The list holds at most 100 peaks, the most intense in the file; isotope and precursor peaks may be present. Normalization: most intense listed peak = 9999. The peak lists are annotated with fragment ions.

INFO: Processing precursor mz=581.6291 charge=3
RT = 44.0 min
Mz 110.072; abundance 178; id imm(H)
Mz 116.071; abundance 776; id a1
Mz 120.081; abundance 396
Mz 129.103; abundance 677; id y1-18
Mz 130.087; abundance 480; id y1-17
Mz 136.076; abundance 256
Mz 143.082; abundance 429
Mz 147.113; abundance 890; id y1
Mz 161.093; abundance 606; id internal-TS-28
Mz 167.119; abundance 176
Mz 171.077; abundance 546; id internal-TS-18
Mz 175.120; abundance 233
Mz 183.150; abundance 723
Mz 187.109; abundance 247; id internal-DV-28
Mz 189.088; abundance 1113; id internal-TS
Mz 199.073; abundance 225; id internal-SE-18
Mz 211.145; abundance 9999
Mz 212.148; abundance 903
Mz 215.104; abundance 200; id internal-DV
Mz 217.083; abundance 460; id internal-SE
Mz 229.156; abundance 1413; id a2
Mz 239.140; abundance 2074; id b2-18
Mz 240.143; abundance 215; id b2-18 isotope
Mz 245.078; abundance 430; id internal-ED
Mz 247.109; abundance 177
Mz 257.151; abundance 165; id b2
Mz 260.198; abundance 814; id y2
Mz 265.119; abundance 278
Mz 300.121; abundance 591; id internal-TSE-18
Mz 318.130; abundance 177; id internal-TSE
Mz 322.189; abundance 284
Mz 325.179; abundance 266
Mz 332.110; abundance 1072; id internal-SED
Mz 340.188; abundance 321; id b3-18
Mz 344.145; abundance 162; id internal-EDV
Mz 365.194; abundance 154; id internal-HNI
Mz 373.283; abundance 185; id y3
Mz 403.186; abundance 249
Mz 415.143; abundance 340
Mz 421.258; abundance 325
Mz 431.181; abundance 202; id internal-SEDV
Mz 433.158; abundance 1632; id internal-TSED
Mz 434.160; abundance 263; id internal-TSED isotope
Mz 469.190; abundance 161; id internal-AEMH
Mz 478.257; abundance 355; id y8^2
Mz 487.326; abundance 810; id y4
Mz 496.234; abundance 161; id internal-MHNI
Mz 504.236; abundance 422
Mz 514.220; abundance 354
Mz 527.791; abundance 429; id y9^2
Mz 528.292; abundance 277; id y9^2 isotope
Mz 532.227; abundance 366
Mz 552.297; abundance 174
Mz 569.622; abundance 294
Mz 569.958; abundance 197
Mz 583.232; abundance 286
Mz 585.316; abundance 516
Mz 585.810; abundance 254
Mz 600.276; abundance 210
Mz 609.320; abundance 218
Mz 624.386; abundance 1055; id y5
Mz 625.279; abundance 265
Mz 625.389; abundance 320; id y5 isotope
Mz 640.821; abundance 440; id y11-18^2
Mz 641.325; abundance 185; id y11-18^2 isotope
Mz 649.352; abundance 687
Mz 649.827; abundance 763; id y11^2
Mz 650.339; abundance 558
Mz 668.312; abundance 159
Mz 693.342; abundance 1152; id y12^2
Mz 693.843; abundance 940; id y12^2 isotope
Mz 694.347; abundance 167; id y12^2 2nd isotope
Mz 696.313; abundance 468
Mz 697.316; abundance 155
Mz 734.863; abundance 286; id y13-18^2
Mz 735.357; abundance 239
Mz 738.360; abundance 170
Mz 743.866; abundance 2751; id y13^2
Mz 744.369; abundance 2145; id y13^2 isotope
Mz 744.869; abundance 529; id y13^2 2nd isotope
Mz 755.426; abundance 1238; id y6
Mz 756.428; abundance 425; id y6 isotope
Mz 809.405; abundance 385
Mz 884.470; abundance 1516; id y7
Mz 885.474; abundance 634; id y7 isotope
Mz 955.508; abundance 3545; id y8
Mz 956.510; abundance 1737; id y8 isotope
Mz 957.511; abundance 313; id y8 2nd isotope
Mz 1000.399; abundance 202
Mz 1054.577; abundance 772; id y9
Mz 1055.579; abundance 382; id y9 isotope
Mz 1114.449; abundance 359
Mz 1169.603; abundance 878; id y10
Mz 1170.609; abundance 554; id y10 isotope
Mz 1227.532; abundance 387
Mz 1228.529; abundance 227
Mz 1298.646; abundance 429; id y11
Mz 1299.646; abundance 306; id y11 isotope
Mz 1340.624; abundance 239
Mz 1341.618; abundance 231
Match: (+42.01)-TITSEDVAEMHNILK, firm
Modified residues: acetylation on the N-terminus; Theoretical neutral mass: 1741.8557 Da

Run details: The material is from Homo sapiens. Peptides were produced with trypsin as the protease. For these spectra the fragmentation method was HCD.